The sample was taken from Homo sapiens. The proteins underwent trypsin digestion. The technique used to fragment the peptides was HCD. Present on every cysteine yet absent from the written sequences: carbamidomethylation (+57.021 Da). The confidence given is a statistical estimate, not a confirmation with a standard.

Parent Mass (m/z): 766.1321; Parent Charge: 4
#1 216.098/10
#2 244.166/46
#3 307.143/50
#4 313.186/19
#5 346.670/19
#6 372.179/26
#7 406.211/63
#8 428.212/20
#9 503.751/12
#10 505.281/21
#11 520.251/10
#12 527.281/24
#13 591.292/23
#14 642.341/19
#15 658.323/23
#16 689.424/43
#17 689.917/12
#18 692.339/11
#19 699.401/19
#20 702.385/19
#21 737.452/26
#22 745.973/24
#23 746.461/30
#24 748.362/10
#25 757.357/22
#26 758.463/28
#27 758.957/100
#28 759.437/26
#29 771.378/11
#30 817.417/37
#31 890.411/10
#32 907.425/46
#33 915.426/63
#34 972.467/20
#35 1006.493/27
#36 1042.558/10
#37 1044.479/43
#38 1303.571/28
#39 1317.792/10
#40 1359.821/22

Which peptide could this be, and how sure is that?
[Carbamyl]-GGKYAATSQVLLPSKDVMQGTDEHVVCK (confident)

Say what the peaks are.
307.143 = y2, 406.211 = y3, 505.281 = y4, 642.341 = y5, 771.378 = y6, 1044.479 = y9, 1303.571 = y11, 915.426 = y16^2+, 520.251 = b5, 591.292 = b6, 692.339 = b7, 346.670 = b7^2+, 907.425 = b9, 1006.493 = b10, 503.751 = b10^2+, 972.467 = b27^3+, 890.411 = b9-17, 216.098 = int(SQ), 313.186 = int(PSK), 428.212 = int(PSKD), 527.281 = int(PSKDV), 658.323 = int(PSKDVM)